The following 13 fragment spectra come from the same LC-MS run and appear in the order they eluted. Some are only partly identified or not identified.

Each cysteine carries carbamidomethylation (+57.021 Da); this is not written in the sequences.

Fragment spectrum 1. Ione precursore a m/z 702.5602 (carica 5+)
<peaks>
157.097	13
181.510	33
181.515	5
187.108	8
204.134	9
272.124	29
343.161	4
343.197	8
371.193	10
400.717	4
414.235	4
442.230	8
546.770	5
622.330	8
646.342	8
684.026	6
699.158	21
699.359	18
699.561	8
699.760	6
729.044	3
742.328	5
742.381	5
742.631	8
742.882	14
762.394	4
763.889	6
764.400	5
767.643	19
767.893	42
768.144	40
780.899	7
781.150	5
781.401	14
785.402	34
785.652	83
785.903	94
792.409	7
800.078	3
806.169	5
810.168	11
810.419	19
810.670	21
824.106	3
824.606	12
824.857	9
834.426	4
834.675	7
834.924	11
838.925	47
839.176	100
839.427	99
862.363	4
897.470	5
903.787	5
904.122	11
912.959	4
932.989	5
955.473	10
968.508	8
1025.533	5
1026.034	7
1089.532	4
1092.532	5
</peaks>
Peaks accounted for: 204.134 is y2; 792.409 is y8; 955.473 is y9; 1092.532 is y10; 546.770 is y10^2+; 912.959 is y17^2+; 1025.533 is y19^2+; 684.026 is y19^3+; 903.787 is y26^3+; 157.097 is b2; 272.124 is b3; 371.193 is b4; 442.230 is b5; 400.717 is b8^2+; 187.108 is y2-NH3; 834.426 is b17-NH3^2+; 343.197 is a4; 414.235 is a5; 699.158 is precursor-NH3^5+; 699.359 is precursor-NH3^5+ isotope; 699.561 is precursor-NH3^5+ 2nd isotope; 699.760 is precursor-NH3^5+ 3rd isotope; 904.122 is y26^3+ isotope; 1026.034 is y19^2+ isotope
Best match: GVDVATTRPGDGVSFPKTGQTVFVHYTGTLTDGK (90%)

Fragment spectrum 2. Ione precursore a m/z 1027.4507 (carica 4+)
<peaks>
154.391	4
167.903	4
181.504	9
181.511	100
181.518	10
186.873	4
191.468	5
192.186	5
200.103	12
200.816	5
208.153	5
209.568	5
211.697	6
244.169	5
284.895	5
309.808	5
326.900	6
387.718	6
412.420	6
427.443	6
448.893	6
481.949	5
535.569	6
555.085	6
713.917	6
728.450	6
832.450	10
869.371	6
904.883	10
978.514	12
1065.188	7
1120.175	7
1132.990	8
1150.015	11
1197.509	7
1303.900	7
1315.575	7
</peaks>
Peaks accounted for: 387.718 is y7^2+; 978.514 is y9; 1150.015 is y20^2+; 200.103 is b2; 869.371 is b16^2+; 904.883 is b17^2+
Best match: AQFGTDKTFNACHGSDAPDTAAEECNFWFGPGRYPGK (60%)

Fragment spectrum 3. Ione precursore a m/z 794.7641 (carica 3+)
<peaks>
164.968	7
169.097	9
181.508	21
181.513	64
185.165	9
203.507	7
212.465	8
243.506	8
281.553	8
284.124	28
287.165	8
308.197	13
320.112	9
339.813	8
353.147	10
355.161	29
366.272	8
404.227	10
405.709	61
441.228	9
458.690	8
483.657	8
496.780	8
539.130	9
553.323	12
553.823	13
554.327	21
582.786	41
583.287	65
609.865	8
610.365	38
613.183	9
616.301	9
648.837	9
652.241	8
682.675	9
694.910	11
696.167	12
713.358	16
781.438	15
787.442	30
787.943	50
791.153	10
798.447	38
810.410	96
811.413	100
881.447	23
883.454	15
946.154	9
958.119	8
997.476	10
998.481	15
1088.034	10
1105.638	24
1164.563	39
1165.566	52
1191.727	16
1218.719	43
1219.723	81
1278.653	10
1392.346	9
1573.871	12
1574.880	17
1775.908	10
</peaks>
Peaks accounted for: 404.227 is y4; 616.301 is y6; 713.358 is y7; 810.410 is y8; 405.709 is y8^2+; 881.447 is y9; 441.228 is y9^2+; 1164.563 is y12; 582.786 is y12^2+; 798.447 is b8; 496.780 is b10^2+; 1105.638 is b11; 553.323 is b11^2+; 1218.719 is b12; 609.865 is b12^2+; 284.124 is int(PAD); 308.197 is int(PPL); 355.161 is int(PADA); 553.823 is b11^2+ isotope; 811.413 is y8 isotope; 1165.566 is y12 isotope
Best match: RLGAELGTPPLLPADAPPPDSAAR (90%)

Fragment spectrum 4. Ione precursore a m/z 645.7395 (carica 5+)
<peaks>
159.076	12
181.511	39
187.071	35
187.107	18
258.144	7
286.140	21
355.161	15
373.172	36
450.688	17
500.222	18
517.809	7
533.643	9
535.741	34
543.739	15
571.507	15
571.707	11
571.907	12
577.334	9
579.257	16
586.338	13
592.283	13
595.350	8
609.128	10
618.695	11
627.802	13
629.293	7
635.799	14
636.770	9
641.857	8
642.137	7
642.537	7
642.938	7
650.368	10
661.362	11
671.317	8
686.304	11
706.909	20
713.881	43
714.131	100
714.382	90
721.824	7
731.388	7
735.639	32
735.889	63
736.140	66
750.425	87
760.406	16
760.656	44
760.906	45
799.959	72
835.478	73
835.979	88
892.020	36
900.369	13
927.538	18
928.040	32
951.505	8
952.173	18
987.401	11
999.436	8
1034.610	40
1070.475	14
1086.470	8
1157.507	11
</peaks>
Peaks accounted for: 1034.610 is y9; 517.809 is y9^2+; 586.338 is y10^2+; 650.368 is y11^2+; 706.909 is y12^2+; 750.425 is y13^2+; 799.959 is y14^2+; 533.643 is y14^3+; 835.478 is y15^2+; 892.020 is y16^2+; 927.538 is y17^2+; 618.695 is y17^3+; 951.505 is y26^3+; 187.071 is b2; 286.140 is b3; 373.172 is b4; 636.770 is b12^2+; 686.304 is b13^2+; 721.824 is b14^2+; 577.334 is y10-H2O^2+; 641.857 is y11-NH3^2+; 355.161 is b4-H2O; 159.076 is a2; 258.144 is a3; 642.137 is precursor-H2O^5+; 835.979 is y15^2+ isotope; 928.040 is y17^2+ isotope
Best match: ADVSPDGRTEDEVALAVSLQHPHLTQVLAR (90%)

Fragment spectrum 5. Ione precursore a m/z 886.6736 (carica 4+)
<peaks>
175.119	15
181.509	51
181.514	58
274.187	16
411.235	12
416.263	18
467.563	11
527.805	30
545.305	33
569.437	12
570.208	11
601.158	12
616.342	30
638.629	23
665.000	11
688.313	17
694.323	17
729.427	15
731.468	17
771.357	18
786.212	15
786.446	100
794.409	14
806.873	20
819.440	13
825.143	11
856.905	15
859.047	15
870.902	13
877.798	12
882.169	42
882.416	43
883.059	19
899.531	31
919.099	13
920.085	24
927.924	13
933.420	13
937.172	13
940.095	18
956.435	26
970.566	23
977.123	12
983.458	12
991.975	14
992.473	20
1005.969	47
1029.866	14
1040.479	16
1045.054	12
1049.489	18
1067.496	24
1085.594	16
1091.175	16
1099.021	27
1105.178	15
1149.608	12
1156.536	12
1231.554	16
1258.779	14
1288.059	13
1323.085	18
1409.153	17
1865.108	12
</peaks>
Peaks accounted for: 175.119 is y1; 274.187 is y2; 416.263 is y4; 545.305 is y5; 616.342 is y6; 729.427 is y7; 786.446 is y8; 899.531 is y9; 970.566 is y10; 1085.594 is y11; 771.357 is b18^2+; 806.873 is b19^2+; 870.902 is b21^2+; 927.924 is b22^2+; 956.435 is b23^2+; 1005.969 is b24^2+; 1049.489 is b25^2+; 1099.021 is b26^2+; 1156.536 is b27^2+; 1323.085 is b30^2+; 920.085 is b31^3+; 1067.496 is b12-H2O; 1040.479 is b25-H2O^2+; 882.169 is precursor-H2O^4+; 882.416 is precursor-NH3^4+
Best match: GSVAGGDGRGDRGDAAAAAGANGVSVDM[Oxidation]DALGLAEAAVR (99%)

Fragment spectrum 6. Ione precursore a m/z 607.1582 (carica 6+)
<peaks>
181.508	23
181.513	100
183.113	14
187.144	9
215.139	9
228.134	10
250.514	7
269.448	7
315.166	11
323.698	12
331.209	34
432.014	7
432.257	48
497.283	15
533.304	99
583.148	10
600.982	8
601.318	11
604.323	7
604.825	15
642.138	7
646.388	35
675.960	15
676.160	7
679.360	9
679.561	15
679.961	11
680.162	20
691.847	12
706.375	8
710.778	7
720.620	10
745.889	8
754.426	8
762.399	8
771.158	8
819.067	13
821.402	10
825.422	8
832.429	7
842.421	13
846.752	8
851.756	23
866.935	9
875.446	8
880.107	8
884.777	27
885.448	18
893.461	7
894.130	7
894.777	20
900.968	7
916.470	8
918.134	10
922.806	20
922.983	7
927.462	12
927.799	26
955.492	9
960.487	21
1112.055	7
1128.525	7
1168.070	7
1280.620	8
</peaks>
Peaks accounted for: 331.209 is y3; 432.257 is y4; 533.304 is y5; 646.388 is y6; 323.698 is y6^2+; 228.134 is b3; 315.166 is b4; 922.983 is b19^2+; 927.462 is b27^3+; 960.487 is b28^3+; 604.323 is precursor-NH3^6+; 927.799 is b27^3+ isotope
Best match: AGVSAIVHPGGSLRDQDAIDVCNKYGVVLLTTGVR (90%)

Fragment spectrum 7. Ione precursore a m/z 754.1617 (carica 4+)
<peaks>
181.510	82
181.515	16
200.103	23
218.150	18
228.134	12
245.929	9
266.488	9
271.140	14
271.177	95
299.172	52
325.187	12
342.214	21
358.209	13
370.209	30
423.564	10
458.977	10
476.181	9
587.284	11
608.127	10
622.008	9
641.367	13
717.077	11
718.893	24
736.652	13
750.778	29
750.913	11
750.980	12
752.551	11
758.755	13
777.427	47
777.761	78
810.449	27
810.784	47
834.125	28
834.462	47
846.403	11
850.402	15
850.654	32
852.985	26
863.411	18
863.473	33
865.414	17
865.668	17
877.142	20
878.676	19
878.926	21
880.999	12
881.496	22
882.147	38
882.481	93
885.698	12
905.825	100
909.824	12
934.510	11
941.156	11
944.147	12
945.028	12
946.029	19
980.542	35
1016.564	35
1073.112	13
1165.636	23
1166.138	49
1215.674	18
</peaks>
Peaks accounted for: 218.150 is y2; 880.999 is y16^2+; 945.028 is y17^2+; 980.542 is y18^2+; 1165.636 is y22^2+; 777.427 is y22^3+; 810.449 is y23^3+; 834.125 is y24^3+; 882.147 is y26^3+; 905.825 is y27^3+; 200.103 is b3; 299.172 is b4; 370.209 is b5; 271.177 is a4; 342.214 is a5; 228.134 is int(AGV); 271.140 is int(AAQ); 777.761 is y22^3+ isotope; 810.784 is y23^3+ isotope; 834.462 is y24^3+ isotope; 881.496 is y16^2+ isotope; 882.481 is y26^3+ isotope; 1166.138 is y22^2+ isotope
Best match: AAGVAGSAVGELAAQGHLSLGPCLRPILEAK (90%)

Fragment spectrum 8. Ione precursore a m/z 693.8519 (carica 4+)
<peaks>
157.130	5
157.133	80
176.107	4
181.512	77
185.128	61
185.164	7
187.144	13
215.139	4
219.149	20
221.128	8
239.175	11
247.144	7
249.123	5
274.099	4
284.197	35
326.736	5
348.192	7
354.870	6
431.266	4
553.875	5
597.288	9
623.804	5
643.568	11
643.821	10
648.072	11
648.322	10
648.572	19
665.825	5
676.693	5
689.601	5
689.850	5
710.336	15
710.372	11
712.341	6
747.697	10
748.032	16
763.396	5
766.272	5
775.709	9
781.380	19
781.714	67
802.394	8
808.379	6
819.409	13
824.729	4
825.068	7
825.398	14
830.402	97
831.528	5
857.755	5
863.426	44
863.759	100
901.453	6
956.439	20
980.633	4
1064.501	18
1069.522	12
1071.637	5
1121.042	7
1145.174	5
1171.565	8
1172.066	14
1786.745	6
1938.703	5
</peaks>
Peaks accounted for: 597.288 is y5; 710.372 is y6; 825.398 is y7; 956.439 is y8; 1069.522 is y9; 819.409 is y14^2+; 1064.501 is y18^2+; 1121.042 is y19^2+; 747.697 is y19^3+; 1171.565 is y20^2+; 781.380 is y20^3+; 830.402 is y21^3+; 863.426 is y22^3+; 185.128 is b2; 284.197 is b3; 431.266 is b4; 808.379 is y7-NH3; 712.341 is y12-H2O^2+; 157.133 is a2; 689.601 is precursor-NH3^4+; 187.144 is int(TI-CO); 215.139 is int(TI); 219.149 is int(VF-CO); 221.128 is int(FT-CO); 247.144 is int(VF); 249.123 is int(FT); 348.192 is int(VFT); 689.850 is precursor-NH3^4+ isotope; 748.032 is y19^3+ isotope; 863.759 is y22^3+ isotope; 1172.066 is y20^2+ isotope
Best match: ALVFTIDCSKPVEDKIMDISSFEK (90%)

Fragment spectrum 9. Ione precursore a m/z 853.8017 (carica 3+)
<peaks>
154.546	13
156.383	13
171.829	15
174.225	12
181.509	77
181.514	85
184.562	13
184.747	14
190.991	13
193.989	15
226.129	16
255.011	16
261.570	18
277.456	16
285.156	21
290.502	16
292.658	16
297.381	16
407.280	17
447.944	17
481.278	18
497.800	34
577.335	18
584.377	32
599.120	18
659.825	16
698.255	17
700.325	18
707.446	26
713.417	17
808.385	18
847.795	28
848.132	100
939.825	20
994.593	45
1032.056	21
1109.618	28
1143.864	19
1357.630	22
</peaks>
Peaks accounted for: 584.377 is y5; 713.417 is y6; 994.593 is y9; 497.800 is y9^2+; 1109.618 is y10; 285.156 is b3; 481.278 is b5; 707.446 is b7; 577.335 is b6-NH3; 847.795 is precursor-H2O^3+; 848.132 is precursor-NH3^3+
Best match: IGNPVLIEDVGETLDPALEPVLQK (90%)

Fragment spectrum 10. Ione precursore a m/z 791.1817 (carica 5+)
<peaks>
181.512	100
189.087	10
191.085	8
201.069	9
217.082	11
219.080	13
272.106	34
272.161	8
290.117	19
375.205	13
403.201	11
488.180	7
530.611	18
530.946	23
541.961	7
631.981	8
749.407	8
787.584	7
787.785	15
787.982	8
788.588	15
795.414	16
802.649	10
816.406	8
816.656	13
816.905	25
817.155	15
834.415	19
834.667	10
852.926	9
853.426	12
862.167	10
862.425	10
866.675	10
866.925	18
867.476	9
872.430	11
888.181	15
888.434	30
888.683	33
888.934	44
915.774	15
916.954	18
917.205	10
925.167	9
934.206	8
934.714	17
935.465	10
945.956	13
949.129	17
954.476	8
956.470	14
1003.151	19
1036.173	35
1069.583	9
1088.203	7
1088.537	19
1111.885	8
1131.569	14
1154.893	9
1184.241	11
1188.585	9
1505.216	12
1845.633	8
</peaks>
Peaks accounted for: 1069.583 is y9; 795.414 is y14^2+; 530.611 is y14^3+; 852.926 is y15^2+; 945.956 is y17^2+; 1188.585 is y22^2+; 915.774 is y25^3+; 1003.151 is y27^3+; 1036.173 is y28^3+; 1088.203 is y30^3+; 1111.885 is y31^3+; 1154.893 is y32^3+; 219.080 is b2; 290.117 is b3; 403.201 is b4; 201.069 is b2-H2O; 272.106 is b3-H2O; 191.085 is a2; 375.205 is a4; 787.584 is precursor-H2O^5+; 787.785 is precursor-NH3^5+; 272.161 is int(SAL); 530.946 is y14^3+ isotope; 787.982 is precursor-NH3^5+ isotope; 853.426 is y15^2+ isotope; 1088.537 is y30^3+ isotope
Best match: MSALSEAGVVYVMTHDSIGLGEDGPTHQPIEHLASFR (90%)

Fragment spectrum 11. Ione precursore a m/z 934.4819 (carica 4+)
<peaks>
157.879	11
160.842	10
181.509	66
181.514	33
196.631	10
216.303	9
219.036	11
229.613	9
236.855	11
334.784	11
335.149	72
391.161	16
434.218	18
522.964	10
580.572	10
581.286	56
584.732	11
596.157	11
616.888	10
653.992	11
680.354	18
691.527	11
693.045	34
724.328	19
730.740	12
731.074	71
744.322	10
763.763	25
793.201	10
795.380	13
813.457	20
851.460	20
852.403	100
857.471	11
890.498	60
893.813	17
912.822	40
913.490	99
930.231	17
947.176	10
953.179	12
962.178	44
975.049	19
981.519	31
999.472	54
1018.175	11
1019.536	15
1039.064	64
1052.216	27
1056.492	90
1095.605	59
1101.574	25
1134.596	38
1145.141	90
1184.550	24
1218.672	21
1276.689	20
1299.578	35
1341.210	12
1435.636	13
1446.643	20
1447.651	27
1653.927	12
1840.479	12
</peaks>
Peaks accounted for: 335.149 is y2; 434.218 is y3; 581.286 is y4; 680.354 is y5; 795.380 is y6; 852.403 is y7; 999.472 is y8; 1056.492 is y9; 1184.550 is y10; 1299.578 is y11; 1446.643 is y12; 890.498 is b17^2+; 1039.064 is b20^2+; 693.045 is b20^3+; 1095.605 is b21^2+; 730.740 is b21^3+; 1145.141 is b22^2+; 763.763 is b22^3+; 1218.672 is b23^2+; 893.813 is b25^3+; 912.822 is b26^3+; 1052.216 is b30^3+; 930.231 is precursor-NH3^4+; 391.161 is int(FDQ); 1447.651 is y12 isotope
Best match: AKQKPLAAILGCADSRVPAEIVFDQGFGDVFVCR (90%)

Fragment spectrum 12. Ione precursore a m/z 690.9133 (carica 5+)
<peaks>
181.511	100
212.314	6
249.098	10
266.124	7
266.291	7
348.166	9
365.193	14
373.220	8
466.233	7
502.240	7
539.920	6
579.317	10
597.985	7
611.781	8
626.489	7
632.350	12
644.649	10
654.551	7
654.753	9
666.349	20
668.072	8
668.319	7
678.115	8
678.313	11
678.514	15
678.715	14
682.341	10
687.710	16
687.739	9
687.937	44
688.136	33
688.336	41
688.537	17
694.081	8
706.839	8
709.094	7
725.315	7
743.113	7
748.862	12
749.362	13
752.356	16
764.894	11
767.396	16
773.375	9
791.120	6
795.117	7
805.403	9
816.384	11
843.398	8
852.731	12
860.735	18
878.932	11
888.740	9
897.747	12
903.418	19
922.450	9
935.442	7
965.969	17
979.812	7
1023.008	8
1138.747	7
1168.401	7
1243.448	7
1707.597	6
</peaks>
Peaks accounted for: 748.862 is y13^2+; 805.403 is y14^2+; 878.932 is y15^2+; 922.450 is y16^2+; 965.969 is y17^2+; 682.341 is y12-H2O^2+; 1243.448 is b10-NH3; 678.115 is precursor-CH4SO^5+; 678.313 is precursor-CH4SO^5+ isotope; 678.514 is precursor-CH4SO^5+ 2nd isotope; 678.715 is precursor-CH4SO^5+ 3rd isotope; 749.362 is y13^2+ isotope
Best match: M[Oxidation]QDGYDHSYFFISSFIDDHINFHADALTK (60%)

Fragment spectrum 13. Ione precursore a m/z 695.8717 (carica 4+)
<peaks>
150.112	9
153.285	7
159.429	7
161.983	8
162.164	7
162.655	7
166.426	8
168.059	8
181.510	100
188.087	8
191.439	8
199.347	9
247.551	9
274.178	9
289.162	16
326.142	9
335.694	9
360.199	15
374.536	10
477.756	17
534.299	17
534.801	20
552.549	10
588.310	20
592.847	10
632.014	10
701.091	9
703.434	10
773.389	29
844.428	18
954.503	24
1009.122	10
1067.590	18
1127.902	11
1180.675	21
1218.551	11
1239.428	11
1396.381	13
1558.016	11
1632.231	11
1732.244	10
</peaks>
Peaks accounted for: 289.162 is y3; 360.199 is y4; 588.310 is y6; 773.389 is y8; 844.428 is y9; 1218.551 is y12; 954.503 is b8; 477.756 is b8^2+; 1067.590 is b9; 534.299 is b9^2+; 1180.675 is b10; 534.801 is b9^2+ isotope
Best match: LYNHVDLVLLLGIVNMEAGQEVAGGR (90%)

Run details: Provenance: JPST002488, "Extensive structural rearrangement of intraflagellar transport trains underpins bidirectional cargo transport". Source species: Chlamydomonas reinhardtii. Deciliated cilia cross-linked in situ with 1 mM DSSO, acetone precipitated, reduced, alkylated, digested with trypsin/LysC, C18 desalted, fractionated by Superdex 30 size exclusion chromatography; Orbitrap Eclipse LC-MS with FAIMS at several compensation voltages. Experimental condition: strain: CC-4422 (dhc1b-3, mt+); genotype: dhc1b-3 temperature-sensitive dynein-2 heavy chain mutant; material: cilia; treatment: 34 °C for 10 hours, in situ DSSO cross-linking; medium: Tris-acetate-phosphate (TAP); extract: DSSO cross-linked peptides, size exclusion chromatography fraction; fraction: SEC A4. Enzymatic digestion was performed using trypsin. Acquisition was done on Orbitrap Eclipse.